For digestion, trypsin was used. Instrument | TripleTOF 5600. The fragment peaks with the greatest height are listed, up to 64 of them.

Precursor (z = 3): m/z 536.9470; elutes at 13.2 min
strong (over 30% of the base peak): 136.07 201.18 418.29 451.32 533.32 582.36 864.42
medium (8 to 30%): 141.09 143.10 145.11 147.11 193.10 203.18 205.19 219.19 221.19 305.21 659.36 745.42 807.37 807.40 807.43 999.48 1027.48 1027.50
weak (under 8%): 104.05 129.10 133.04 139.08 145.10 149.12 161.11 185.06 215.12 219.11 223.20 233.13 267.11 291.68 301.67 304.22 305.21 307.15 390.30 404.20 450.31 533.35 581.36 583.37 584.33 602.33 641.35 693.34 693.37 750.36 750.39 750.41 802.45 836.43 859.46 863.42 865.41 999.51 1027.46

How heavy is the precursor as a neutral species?
It comes to 1607.819 Da, via (m/z − 1.00728) × 3.

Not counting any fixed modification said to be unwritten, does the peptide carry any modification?
Yes, an iTRAQ 8-plex tag on the N-terminus, carbamidomethylation on C3 and an iTRAQ 8-plex tag on K9.

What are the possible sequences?
(+304.21)-LDC(+57.02)GGGYMK(+304.21)
Reliability: high, 99%

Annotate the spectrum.
104.05 [imm(M)], 133.04 [imm(C(cam))], 136.07 [imm(Y)], 291.68 [y2(2+)], 390.30 [a1], 418.29 [b1], 451.32 [y1], 533.32 [b2], 582.36 [y2], 693.37 [b3], 745.42 [y3], 750.39 [b4], 802.45 [y4], 807.40 [b5], 859.46 [y5], 864.42 [b6], 999.48 [a7], 1027.48 [b7]